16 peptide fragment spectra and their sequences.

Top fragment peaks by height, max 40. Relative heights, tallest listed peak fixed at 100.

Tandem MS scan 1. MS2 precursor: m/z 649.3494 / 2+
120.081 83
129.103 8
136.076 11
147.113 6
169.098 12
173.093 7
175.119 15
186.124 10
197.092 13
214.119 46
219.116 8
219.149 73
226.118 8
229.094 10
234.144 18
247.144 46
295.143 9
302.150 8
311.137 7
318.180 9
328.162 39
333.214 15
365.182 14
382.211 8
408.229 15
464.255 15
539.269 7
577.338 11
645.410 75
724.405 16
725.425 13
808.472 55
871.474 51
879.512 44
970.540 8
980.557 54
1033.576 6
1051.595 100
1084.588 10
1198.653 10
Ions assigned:
147.113 → y1
234.144 → y2
333.214 → y3
464.255 → y4
577.338 → y5
724.405 → y6
871.474 → y7
970.540 → y8
1084.588 → y9
214.119 → b2
328.162 → b3
129.103 → y1-H2O
197.092 → b2-NH3
311.137 → b3-NH3
186.124 → a2
408.229 → internal-FFL
539.269 → internal-FFLM
120.081 → Imm-F
Peptide candidates:
1. VNNVFFLMVSK: 99%
Monoisotopic mass: 1296.6900 Da

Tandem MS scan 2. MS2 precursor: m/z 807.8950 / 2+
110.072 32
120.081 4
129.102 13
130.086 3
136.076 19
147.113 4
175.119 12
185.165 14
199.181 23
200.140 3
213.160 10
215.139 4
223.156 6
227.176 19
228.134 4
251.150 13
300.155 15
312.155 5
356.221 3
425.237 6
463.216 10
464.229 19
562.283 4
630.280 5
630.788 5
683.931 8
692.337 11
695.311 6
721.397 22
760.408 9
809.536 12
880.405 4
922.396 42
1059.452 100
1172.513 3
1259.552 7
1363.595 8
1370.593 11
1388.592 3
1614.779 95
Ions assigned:
175.119 → y1
464.229 → y4
692.337 → y6
922.396 → y8
1059.452 → y9
1172.513 → y10
1259.552 → y11
630.280 → y11++
1388.592 → y12
227.176 → b2
356.221 → b3
1370.593 → y12-H2O
425.237 → b4-H2O
199.181 → a2
1614.779 → p
223.156 → internal-IH-CO
251.150 → internal-IH
110.072 → Imm-H
630.788 → y11++ M+1
Peptide candidates:
1. LLESIHDDIDTMGR: 99%
Monoisotopic mass: 1613.7719 Da

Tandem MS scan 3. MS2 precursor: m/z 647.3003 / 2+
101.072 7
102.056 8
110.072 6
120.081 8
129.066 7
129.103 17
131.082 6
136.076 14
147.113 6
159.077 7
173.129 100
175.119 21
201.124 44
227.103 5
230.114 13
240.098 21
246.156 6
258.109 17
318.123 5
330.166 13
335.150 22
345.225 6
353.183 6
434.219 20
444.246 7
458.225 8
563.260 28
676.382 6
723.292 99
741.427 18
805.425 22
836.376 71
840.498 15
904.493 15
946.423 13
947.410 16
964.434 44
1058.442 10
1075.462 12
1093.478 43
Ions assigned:
175.119 → y1
335.150 → y2
434.219 → y3
563.260 → y4
723.292 → y5
836.376 → y6
964.434 → y7
1093.478 → y8
201.124 → b2
330.166 → b3
458.225 → b4
318.123 → y2-NH3
946.423 → y7-H2O
947.410 → y7-NH3
1075.462 → y8-H2O
173.129 → a2
230.114 → internal-EQ-CO
240.098 → internal-EQ-H2O
258.109 → internal-EQ
101.072 → Imm-Q
102.056 → Imm-E
Peptide candidates:
1. SLEQLC[Carbamidomethyl]EVC[Carbamidomethyl]R: 99%
Monoisotopic mass: 1292.5853 Da

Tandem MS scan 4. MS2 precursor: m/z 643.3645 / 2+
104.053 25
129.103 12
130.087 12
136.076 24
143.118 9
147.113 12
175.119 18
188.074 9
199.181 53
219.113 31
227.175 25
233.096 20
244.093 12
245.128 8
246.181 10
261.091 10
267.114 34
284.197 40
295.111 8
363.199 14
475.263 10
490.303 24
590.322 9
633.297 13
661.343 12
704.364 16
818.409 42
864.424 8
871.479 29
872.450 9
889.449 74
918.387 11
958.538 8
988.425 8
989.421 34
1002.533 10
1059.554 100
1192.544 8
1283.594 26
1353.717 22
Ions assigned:
175.119 → y1
363.199 → y3
590.322 → y5
704.364 → y6
818.409 → y7
889.449 → y8
1002.533 → y9
1059.554 → y10
227.175 → b2
284.197 → b3
199.181 → a2
Peptide candidates:
1. ILGLANNNITSR: 99%
Monoisotopic mass: 1284.7150 Da

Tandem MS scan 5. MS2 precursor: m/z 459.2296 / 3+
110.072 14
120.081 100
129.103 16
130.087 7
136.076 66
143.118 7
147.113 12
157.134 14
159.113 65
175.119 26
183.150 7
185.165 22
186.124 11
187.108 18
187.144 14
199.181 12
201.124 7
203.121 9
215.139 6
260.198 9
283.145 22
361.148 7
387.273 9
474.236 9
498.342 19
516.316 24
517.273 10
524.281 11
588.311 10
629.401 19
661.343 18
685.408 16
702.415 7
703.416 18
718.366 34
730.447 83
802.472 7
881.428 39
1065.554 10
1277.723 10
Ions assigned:
175.119 → y1
524.281 → y4
661.343 → y5
718.366 → y6
881.428 → y7
1065.554 → y9
283.145 → a2
159.113 → internal-SV-CO
187.108 → internal-SV
110.072 → Imm-H
120.081 → Imm-F
136.076 → Imm-Y
Peptide candidates:
1. FYALYGHYSVR: 99%
Monoisotopic mass: 1374.6721 Da

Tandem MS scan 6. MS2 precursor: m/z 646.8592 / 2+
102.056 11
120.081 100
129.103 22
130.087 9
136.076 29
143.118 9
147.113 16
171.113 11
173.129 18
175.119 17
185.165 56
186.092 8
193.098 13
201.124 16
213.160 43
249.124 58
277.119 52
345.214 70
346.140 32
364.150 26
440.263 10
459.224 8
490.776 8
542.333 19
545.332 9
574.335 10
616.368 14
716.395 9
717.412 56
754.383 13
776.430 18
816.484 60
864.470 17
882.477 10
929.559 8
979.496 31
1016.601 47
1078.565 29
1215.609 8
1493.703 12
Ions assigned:
147.113 → y1
345.214 → y3
545.332 → y5
616.368 → y6
717.412 → y7
816.484 → y8
929.559 → y9
1016.601 → y10
277.119 → b2
364.150 → b3
129.103 → y1-H2O
130.087 → y1-NH3
346.140 → b3-H2O
459.224 → b4-H2O
249.124 → a2
173.129 → internal-SI-CO
185.165 → internal-IV-CO
201.124 → internal-SI
213.160 → internal-IV
102.056 → Imm-E
120.081 → Imm-F
Peptide candidates:
1. FESIVTASLPTK: 99%
Monoisotopic mass: 1291.7024 Da

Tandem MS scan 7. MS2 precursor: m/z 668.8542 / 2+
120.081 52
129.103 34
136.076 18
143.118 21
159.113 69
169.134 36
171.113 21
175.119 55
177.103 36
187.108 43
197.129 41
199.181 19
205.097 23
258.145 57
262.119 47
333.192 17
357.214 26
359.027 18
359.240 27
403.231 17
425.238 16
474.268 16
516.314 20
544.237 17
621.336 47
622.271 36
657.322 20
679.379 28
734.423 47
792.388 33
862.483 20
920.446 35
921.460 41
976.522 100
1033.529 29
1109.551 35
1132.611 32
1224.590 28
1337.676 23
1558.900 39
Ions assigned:
175.119 → y1
359.240 → y3
474.268 → y4
621.336 → y5
734.423 → y6
862.483 → y7
976.522 → y8
1132.611 → y10
205.097 → b2
262.119 → b3
177.103 → a2
120.081 → Imm-F
Peptide candidates:
1. GFGVNQLFDAIR: 99%
Monoisotopic mass: 1335.6935 Da

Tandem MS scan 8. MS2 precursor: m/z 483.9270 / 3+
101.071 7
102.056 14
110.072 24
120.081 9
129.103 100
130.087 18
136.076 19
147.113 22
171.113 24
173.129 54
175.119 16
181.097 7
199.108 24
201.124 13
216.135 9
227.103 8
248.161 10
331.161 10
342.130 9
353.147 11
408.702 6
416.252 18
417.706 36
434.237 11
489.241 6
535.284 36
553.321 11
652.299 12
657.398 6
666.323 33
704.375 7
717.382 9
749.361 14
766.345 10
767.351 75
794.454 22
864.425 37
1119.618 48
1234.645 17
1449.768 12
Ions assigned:
147.113 → y1
248.161 → y2
416.252 → y4
657.398 → y6
794.454 → y7
1119.618 → y10
1234.645 → y11
216.135 → b2
331.161 → b3
129.103 → y1-H2O
130.087 → y1-NH3
199.108 → b2-NH3
1449.768 → p
342.130 → internal-DPE
704.375 → internal-PEVHQL
101.071 → Imm-Q
102.056 → Imm-E
110.072 → Imm-H
Peptide candidates:
1. SKDPEVHQLPATK: 99%
Monoisotopic mass: 1448.7623 Da

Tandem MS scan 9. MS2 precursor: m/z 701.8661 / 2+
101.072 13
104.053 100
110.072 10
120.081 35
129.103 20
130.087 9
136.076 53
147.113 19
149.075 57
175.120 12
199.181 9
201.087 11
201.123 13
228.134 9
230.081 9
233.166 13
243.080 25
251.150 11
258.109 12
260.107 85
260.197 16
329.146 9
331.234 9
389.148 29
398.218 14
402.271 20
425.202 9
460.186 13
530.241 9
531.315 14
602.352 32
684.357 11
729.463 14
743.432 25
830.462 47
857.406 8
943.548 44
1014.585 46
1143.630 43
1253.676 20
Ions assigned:
147.113 → y1
260.197 → y2
331.234 → y3
402.271 → y4
531.315 → y5
602.352 → y6
830.462 → y8
943.548 → y9
1014.585 → y10
1143.630 → y11
260.107 → b2
389.148 → b3
460.186 → b4
129.103 → y1-H2O
130.087 → y1-NH3
1253.676 → y12-H2O
243.080 → b2-NH3
201.087 → internal-EA
258.109 → internal-QE
329.146 → internal-QEA
101.072 → Imm-Q
104.053 → Imm-M
Peptide candidates:
1. MQEALEVAEAALK: 99%
Monoisotopic mass: 1401.7174 Da

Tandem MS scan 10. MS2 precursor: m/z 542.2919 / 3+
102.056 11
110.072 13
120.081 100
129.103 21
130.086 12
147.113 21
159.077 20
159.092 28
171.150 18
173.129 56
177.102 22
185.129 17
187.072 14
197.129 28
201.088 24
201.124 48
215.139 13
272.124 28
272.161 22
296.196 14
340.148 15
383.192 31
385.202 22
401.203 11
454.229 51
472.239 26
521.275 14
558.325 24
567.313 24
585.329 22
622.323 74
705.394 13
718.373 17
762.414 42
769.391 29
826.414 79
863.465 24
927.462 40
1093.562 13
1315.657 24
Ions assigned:
147.113 → y1
521.275 → y4
622.323 → y5
769.391 → y6
385.202 → y6++
826.414 → y7
927.462 → y8
201.124 → b2
585.329 → b6
129.103 → y1-H2O
130.086 → y1-NH3
558.325 → y5-CH4SO
705.394 → y6-CH4SO
762.414 → y7-CH4SO
863.465 → y8-CH4SO
296.196 → b3-H2O
567.313 → b6-H2O
173.129 → a2
159.077 → internal-TG
185.129 → internal-LA
197.129 → internal-LT-H2O
201.088 → internal-AE
215.139 → internal-LT
272.124 → internal-AEA
272.161 → internal-SLA
401.203 → internal-SLAE
102.056 → Imm-E
120.081 → Imm-F
Peptide candidates:
1. ISLAEALTGFTM[Oxidation]NIK: 99%
Monoisotopic mass: 1623.8542 Da

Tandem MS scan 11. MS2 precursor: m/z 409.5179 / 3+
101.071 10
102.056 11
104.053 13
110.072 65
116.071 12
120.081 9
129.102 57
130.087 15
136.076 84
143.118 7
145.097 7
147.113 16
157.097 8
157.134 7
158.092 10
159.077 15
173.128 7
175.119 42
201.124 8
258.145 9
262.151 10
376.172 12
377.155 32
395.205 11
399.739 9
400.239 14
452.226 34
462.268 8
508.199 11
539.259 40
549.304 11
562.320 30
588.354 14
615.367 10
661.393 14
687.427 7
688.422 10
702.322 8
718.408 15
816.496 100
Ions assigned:
175.119 → y1
395.205 → y3
452.226 → y4
539.259 → y5
702.322 → y6
158.092 → y1-NH3
376.172 → b3-H2O
377.155 → b3-NH3
508.199 → b4-NH3
101.071 → a1
104.053 → Imm-M
110.072 → Imm-H
136.076 → Imm-Y
Peptide candidates:
1. QQHMYSGGYR: 99%
Monoisotopic mass: 1225.5298 Da

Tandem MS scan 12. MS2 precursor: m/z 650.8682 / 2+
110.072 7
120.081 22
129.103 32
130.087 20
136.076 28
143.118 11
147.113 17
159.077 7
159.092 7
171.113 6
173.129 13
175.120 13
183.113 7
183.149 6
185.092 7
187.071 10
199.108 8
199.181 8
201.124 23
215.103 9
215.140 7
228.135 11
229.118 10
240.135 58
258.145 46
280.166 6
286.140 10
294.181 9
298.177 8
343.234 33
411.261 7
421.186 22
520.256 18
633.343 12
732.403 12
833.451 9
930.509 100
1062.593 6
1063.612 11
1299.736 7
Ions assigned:
147.113 → y1
421.186 → y3
520.256 → y4
633.343 → y5
732.403 → y6
833.451 → y7
930.509 → y8
201.124 → b2
258.145 → b3
129.103 → y1-H2O
130.087 → y1-NH3
183.113 → b2-H2O
240.135 → b3-H2O
173.129 → a2
143.118 → internal-GL-CO
171.113 → internal-GL
199.108 → internal-PT
280.166 → internal-PTV-H2O
298.177 → internal-PTV
411.261 → internal-LPTV
Peptide candidates:
1. LSGLPTVIVC[Carbamidomethyl]NK: 99%
Monoisotopic mass: 1299.7221 Da

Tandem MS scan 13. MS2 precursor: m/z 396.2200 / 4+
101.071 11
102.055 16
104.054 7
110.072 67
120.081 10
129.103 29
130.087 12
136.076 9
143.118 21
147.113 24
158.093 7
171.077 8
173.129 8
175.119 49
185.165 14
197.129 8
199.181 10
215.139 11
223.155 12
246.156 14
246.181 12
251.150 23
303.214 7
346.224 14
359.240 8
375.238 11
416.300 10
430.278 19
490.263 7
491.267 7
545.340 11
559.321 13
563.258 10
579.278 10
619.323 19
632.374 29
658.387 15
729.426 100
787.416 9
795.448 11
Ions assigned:
175.119 → y1
246.156 → y2
359.240 → y3
430.278 → y4
559.321 → y5
658.387 → y6
795.448 → y7
251.150 → b2
787.416 → b7
158.093 → y1-NH3
346.224 → b3-H2O
223.155 → a2
101.071 → Imm-Q
102.055 → Imm-E
110.072 → Imm-H
Peptide candidates:
1. HLLQSAHHVEALAR: 99%
Monoisotopic mass: 1580.8536 Da

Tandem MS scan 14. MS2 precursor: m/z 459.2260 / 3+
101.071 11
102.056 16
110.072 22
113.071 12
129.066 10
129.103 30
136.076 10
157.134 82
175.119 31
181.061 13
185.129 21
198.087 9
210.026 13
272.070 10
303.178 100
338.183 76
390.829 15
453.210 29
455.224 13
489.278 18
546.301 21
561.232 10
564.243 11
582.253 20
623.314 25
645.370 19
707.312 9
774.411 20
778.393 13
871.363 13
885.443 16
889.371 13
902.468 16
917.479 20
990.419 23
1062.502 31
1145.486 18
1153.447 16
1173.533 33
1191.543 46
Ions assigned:
175.119 → y1
303.178 → y2
546.301 → y4
645.370 → y5
774.411 → y6
902.468 → y7
1062.502 → y8
1191.543 → y9
185.129 → b2
885.443 → y7-NH3
1173.533 → y9-H2O
157.134 → a2
101.071 → Imm-Q
102.056 → Imm-E
Peptide candidates:
1. ALEC[Carbamidomethyl]QEVKDQR: 99%
Monoisotopic mass: 1374.6562 Da

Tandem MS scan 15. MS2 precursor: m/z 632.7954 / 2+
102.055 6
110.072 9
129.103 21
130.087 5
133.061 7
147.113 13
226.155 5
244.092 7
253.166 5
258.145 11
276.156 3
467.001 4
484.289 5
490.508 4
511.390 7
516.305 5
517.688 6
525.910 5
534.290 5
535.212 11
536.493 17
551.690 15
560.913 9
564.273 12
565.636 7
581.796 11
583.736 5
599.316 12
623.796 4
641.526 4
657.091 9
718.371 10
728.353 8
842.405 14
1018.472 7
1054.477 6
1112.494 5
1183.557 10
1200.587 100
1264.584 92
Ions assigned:
147.113 → y1
276.156 → y2
484.289 → b4
599.316 → b5
728.353 → b6
842.405 → b7
129.103 → y1-H2O
130.087 → y1-NH3
258.145 → y2-H2O
253.166 → b2-NH3
1054.477 → b9-CH4SO
623.796 → p-H2O++
1264.584 → p
102.055 → Imm-E
Peptide candidates:
1. LRVDDENM[Oxidation]EK: 99%
Monoisotopic mass: 1263.5765 Da

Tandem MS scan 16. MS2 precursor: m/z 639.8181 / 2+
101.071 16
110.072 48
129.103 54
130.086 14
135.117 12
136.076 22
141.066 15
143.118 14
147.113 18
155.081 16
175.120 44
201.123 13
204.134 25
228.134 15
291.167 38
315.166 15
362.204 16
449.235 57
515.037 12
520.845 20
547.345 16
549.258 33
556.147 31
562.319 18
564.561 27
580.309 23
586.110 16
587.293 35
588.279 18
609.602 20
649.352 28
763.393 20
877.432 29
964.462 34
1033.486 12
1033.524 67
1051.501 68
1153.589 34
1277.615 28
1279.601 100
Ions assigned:
147.113 → y1
204.134 → y2
291.167 → y3
362.204 → y4
449.235 → y5
562.319 → y6
649.352 → y7
763.393 → y8
877.432 → y9
964.462 → y10
1051.501 → y11
228.134 → b3
315.166 → b4
129.103 → y1-H2O
130.086 → y1-NH3
1033.486 → y11-H2O
Peptide candidates:
1. GGISSNNSISASGK: 99%
Monoisotopic mass: 1277.6212 Da

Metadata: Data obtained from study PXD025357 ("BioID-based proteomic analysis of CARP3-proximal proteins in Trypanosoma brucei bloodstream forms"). Species sampled: Trypanosoma brucei. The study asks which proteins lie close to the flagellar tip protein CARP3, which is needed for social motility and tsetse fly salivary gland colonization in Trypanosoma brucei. For digestion, trypsin was used. The mass spectrometer used for acquisition was Q Exactive. Note that fragments of known charge are reported as if singly charged.